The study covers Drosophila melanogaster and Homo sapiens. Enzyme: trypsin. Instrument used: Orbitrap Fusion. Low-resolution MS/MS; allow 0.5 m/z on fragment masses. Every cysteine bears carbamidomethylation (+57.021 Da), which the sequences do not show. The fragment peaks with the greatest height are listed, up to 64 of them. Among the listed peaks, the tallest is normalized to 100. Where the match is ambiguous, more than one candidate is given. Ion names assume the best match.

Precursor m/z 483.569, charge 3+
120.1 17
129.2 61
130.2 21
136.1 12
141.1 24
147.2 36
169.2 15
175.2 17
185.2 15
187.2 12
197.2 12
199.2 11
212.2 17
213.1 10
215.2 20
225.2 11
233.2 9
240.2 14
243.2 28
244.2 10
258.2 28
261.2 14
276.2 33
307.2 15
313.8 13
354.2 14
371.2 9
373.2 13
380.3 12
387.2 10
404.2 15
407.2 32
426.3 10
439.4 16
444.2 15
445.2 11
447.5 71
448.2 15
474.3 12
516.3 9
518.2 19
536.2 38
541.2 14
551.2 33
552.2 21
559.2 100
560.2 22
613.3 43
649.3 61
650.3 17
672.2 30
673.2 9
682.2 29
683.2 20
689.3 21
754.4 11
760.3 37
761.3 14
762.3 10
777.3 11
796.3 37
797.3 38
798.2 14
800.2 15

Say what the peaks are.
147.2 is y1, 276.2 is y2, 407.2 is y3, 536.2 is y4, 649.3 is y5, 777.3 is y6, 258.2 is b2, 373.2 is b3, 187.2 is b3^2, 444.2 is b4, 559.2 is b5, 672.2 is b6, 129.2 is y1-H2O, 518.2 is y4-H2O, 240.2 is b2-H2O, 560.2 is b5+i, 650.3 is y5+i, 673.2 is b6+i

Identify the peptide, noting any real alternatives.
KEDADLQLEMEK, 0.99

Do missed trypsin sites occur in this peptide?
1: after K1.

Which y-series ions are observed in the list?
y1, y2, y3, y4, y5 and y6.

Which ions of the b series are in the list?
b2, b3, b4, b5 and b6.